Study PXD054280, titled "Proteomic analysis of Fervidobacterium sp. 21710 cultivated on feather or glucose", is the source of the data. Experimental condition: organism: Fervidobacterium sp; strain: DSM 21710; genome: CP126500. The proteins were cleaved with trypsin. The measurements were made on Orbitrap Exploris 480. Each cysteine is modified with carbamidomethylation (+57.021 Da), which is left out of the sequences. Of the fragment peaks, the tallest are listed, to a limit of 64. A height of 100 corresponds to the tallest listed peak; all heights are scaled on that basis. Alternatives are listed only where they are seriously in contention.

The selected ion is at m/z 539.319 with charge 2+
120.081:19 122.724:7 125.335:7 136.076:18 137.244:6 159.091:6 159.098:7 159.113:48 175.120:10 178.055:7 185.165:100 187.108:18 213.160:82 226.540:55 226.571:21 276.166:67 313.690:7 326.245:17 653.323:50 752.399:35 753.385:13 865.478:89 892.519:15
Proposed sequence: IVLVYVDTR (very strong)
Mods: none
Formula: C50H84N12O14
Theoretical neutral mass: 1076.6230 Da
Order not shown by the fragments: I1-V2, Y5-D7
Peak labels: immonium Y at 136.08 | y1 at 175.12 | a2 at 185.17 | b2 at 213.16 | y2 at 276.17 | b3 at 326.25 | y5 at 653.32 | y6 at 752.40 | y7 at 865.48